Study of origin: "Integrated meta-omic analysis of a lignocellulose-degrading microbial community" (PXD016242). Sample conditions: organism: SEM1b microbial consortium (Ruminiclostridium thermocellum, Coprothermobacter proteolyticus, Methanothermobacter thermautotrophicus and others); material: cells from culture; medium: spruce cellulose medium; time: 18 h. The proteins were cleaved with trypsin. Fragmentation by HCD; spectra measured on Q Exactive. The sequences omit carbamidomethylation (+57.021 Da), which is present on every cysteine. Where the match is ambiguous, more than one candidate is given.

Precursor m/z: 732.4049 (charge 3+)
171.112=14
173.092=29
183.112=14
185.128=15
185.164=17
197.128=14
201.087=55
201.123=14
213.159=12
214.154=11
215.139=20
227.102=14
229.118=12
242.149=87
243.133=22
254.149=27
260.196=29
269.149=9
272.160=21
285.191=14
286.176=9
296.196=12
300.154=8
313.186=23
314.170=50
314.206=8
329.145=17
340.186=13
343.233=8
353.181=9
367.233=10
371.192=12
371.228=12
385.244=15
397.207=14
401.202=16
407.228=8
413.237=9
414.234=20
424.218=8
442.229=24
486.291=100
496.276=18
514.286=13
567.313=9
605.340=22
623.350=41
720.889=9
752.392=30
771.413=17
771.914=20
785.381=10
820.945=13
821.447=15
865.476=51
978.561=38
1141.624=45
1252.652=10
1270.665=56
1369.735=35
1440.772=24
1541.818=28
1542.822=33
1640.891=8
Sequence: KILDAIGDVEGLSLRDLPDR
Reliability: 0.90
Modified residues: none
Chemical formula: C95H163N27O32
Explained intensity: 12%
Bonds covered: 4 of 19
From protein: Putative PLP-dependent enzyme possibly involved in cell wall biogenesis (Anamo_0328, I4BUM8)
Residues: 265-284
Protein's organism: Acetomicrobium mobile
Order not shown by the fragments: K1-D8, G11-L14, R15-R20
Fragment matches: 771.413 is y6 | 1141.624 is y10 | 1270.665 is y11 | 1369.735 is y12 | 1252.652 is y11-H2O